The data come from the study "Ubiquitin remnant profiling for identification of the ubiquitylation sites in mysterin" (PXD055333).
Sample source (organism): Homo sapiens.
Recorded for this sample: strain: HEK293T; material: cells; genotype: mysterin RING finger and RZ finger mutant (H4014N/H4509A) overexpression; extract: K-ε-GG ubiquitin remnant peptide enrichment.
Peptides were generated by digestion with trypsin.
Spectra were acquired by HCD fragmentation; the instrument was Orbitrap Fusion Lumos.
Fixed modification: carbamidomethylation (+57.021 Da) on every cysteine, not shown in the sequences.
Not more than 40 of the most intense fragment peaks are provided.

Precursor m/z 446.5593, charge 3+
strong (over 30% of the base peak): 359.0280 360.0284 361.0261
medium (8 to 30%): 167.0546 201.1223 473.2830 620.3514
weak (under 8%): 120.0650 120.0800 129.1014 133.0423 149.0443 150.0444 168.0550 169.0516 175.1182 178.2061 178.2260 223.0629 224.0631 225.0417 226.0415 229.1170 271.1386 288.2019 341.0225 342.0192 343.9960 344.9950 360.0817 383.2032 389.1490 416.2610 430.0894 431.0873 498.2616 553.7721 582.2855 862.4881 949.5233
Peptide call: VECSK[GG]FGQIR
P(correct): 99%
Modifications: a diglycine remnant of ubiquitin on K5; Elemental formula: C56H92N18O18S; Calculated monoisotopic mass: 1336.6558 Da; Precursor error: +0.2 ppm; Cleavages seen: 8 of 9; Organism: Homo sapiens; Measured neutral mass: 1336.656 Da
Peak annotations:
ion	m/z
imm F	120.0800
imm C(cam)	133.0423
y1	175.1182
a2	201.1223
b2	229.1170
y2	288.2019
b3	389.1490
y3	416.2610
y4	473.2830
b9++	582.2855
y5	620.3514
y6	862.4881
y7	949.5233